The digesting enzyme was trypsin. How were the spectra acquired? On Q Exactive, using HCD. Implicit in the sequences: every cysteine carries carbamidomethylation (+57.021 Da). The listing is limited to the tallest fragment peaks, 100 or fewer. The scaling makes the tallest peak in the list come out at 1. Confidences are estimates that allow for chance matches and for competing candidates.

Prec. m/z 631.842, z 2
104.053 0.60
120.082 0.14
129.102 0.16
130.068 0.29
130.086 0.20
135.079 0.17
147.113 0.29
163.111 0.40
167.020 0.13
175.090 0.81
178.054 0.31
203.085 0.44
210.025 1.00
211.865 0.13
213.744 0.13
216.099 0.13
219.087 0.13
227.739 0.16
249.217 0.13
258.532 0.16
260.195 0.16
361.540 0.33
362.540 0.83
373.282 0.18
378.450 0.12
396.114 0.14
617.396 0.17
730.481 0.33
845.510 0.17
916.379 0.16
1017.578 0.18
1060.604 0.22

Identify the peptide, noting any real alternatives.
MANTDLSR(+0.98)LLK [90%]

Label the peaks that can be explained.
imm M: 104.053
y1-H2O: 129.102
y1-NH3: 130.086
y1: 147.113
a2: 175.090
b2: 203.085
internal NT: 216.099
y2: 260.195
y3: 373.282
y5: 617.396
y6: 730.481
y7: 845.510
y9: 1060.604